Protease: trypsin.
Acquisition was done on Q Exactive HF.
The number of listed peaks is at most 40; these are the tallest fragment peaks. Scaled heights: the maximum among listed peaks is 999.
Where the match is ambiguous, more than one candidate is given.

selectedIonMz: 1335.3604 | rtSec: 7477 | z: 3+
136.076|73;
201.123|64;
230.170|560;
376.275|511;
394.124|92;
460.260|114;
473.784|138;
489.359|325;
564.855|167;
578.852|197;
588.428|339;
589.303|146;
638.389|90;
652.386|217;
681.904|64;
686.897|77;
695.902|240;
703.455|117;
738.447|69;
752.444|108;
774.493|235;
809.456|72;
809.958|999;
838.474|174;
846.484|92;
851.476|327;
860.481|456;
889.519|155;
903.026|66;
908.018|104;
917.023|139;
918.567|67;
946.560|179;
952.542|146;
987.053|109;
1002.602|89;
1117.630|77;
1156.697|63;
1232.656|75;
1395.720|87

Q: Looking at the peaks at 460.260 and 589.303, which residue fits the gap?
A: The observed gap, 129.043, agrees with the residue mass of glutamate (E), 129.043.

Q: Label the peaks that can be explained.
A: y1 +K[+229.1629] 376.275 | y2 +L 489.359 | y3 +V 588.428 | y4 +D 703.455 | y5 +A 774.493 | y6 +D 889.519 | y7 +I 1002.602 | y8 +D 1117.630 | y9 +D 1232.656 | y10 +Y 1395.720 | b2 +[+229.1629]-TE 460.260 | b3 +E 589.303 | b4 +K[+229.1629] 946.560 | b4++ 473.784 | b6 +PI 1156.697 | b6++ 578.852 | b7++ +F 652.386 | b8++ +S 695.902 | b9++ +L 752.444 | b10++ +D 809.958 | b11++ +T 860.481 | b12++ +I 917.023 | b13++ +A 952.542 | b8-H2O++ 686.897 | b11-H2O++ 851.476 | b12-H2O++ 908.018 | b14-H2O++ 987.053 | a4 918.567 | internal SL 201.123 | internal YDD 394.124 | Y immonium 136.076 | whole tag 230.170

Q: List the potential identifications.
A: {"[+229.1629]-TEEK[+229.1629]PIFSLDTIASAESMSIYDDIDADVLK[+229.1629]": "high"}